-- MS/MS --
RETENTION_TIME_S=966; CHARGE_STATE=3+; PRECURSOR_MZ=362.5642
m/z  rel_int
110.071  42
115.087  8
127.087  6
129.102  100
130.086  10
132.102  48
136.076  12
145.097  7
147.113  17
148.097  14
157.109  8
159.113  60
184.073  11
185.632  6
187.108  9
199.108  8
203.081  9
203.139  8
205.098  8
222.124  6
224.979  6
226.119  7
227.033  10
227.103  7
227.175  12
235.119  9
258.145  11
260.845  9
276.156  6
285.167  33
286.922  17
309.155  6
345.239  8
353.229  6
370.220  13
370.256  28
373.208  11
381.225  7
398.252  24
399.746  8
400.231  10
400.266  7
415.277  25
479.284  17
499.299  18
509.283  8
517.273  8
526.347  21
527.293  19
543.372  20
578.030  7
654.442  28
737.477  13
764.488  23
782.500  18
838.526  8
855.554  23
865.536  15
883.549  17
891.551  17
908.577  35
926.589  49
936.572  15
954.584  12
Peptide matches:
* RQIKKQTAL (prob. 99%)
Mods: none
Calculated mass: 1084.6717 Da
Share of listed intensity explained: 34%
Protein match: Albumin (ALB, P02768)
Residues: 545-553
Taxon: Homo sapiens
Precursor neutral mass: 1084.671 Da
Fragment ions:
132.102	y1
203.139	y2
285.167	b2
370.256	a3
381.225	b3-NH3
398.252	b3
526.347	b4
654.442	b5
764.488	b6-H2O
782.500	b6
855.554	a7
865.536	b7-H2O
883.549	b7
926.589	a8
936.572	b8-H2O
954.584	b8

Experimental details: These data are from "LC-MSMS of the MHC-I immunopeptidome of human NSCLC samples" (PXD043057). In terms of species, the sample is from Homo sapiens. Digestion: none; peptides measured without protease treatment. Acquisition was done on orbitrap.